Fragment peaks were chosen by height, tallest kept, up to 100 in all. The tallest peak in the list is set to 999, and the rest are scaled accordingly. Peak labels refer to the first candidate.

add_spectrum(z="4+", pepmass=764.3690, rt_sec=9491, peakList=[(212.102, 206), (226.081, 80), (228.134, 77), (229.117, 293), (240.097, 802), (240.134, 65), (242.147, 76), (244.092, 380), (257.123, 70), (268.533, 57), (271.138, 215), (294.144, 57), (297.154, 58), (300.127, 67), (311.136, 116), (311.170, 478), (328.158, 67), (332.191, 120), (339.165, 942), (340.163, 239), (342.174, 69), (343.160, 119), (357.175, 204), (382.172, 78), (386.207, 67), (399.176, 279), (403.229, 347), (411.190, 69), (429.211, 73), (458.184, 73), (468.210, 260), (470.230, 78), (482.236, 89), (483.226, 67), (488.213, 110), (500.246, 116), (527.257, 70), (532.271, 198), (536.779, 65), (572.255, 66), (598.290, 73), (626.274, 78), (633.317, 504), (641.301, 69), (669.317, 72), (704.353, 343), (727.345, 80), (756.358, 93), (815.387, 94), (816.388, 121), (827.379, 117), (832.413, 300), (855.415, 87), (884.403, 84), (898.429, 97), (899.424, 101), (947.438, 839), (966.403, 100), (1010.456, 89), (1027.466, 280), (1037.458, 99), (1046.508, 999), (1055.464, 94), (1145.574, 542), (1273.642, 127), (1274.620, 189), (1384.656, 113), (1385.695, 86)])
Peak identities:
212.102: a2
228.134: int(QV)
229.117: int(VE)
240.097: b2
244.092: int(DQ)
257.123: int(QQ)
271.138: int(AAQ)
311.170: a3
328.158: int(AQQ)
332.191: y3
339.165: b3
342.174: int(AAAQ)
343.160: int(VDQ)
357.175: int(QVE)
403.229: y4
468.210: b4
532.271: y5
626.274: b6
633.317: y6
704.353: y7
815.387: y8-NH3
832.413: y8
947.438: y9
1027.466: a10
1037.458: b10-H2O
1046.508: y10
1055.464: b10
1145.574: y11
1273.642: y12
1384.656: y13-NH3
Suggested sequence: [Gln->pyro-Glu]-QQVEGTTQEAVSAAGAAAQQVVDQATEAGQK
Est. probability: 0.99
Close rivals: none close
Modified residues: cyclisation to pyroglutamate on the N-terminus | Monoisotopic mass: 3053.4538 Da | Matched intensity: 72% | Bond coverage: 15 of 30 | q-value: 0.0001 | Protein: Adipose specific 2 (C10orf116, H9Z3L2) | Protein positions: 11-41 | Precursor neutral mass: 3053.447 Da | Order not fixed by the main ion series: Q1-Q2, G5-T6, T7-A10, V11-Q19, G29-K31

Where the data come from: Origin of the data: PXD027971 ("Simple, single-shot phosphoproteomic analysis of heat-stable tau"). The study's record names Macaca mulatta and Rattus norvegicus. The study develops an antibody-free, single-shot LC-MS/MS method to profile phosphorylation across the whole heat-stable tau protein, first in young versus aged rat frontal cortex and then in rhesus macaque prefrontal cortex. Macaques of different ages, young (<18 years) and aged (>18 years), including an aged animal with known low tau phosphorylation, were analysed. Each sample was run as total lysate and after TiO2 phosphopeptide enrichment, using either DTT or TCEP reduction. Sample conditions: material: dorsolateral prefrontal cortex; time: 7 years of age; age group: young; extract: heat-stable fraction, total lysate (unenriched). The sample was digested using trypsin. Recorded on Q Exactive.